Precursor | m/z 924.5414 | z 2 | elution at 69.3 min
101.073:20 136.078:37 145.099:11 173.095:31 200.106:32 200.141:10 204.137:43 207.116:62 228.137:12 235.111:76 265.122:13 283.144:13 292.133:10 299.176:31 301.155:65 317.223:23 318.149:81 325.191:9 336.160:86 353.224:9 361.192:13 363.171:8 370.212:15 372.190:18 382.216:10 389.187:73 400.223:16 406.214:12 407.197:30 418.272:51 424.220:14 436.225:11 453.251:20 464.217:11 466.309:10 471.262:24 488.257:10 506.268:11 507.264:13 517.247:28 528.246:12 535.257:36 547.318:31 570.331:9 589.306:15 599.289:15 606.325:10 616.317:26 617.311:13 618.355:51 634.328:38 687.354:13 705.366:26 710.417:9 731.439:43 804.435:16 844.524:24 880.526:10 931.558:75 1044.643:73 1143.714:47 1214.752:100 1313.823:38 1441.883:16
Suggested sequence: AYTAQVAVLSILAETLGK
Confidence: firm, 99%
Other possibilities: -
Formula: C84H142N20O26; Error: +15.1 ppm; Backbone bonds with an ion: 15 of 17; Source protein: Glutamine--fructose-6-phosphate aminotransferase [isomerizing] (glmS, A0A2X0QFP9); Position in protein: 403-420; Taxon: Brochothrix thermosphacta; Precursor neutral mass: 1847.068 Da; Order not shown by the fragments: A1-Y2, G17-K18
Marked peaks: y2 at 204.14; y3 at 317.22; y4 at 418.27; y5 at 547.32; y6 at 618.36; y7 at 731.44; y8 at 844.52; y9 at 931.56; y10 at 1044.64; y11 at 1143.71; y12 at 1214.75; y13 at 1313.82; y14 at 1441.88; b2 at 235.11; b3 at 336.16; b4 at 407.20; b5 at 535.26; b6 at 634.33; b7 at 705.37; b8 at 804.44; b3-H2O at 318.15; b4-H2O at 389.19; b5-H2O at 517.25; b6-H2O at 616.32; b7-H2O at 687.35; a2 at 207.12; a5 at 507.26; int(TA-CO) at 145.10; int(TA) at 173.10; int(AQ) at 200.11; int(QV-CO) at 200.14; int(QV) at 228.14; int(YT) at 265.12; int(TAQ-H2O) at 283.14; int(AQV) at 299.18; int(TAQ) at 301.16; int(AQVA) at 370.21; int(TAQV) at 400.22; int(YTAQ) at 464.22; Imm-Q at 101.07; Imm-Y at 136.08

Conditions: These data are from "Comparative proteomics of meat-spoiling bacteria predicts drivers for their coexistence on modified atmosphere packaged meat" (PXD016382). Conditions of this sample: material: bacterial cells; medium: meat simulation medium; time: exponential growth phase. The peptides come from proteins digested with trypsin. Instrument: Q Exactive HF-X; fragmentation: HCD.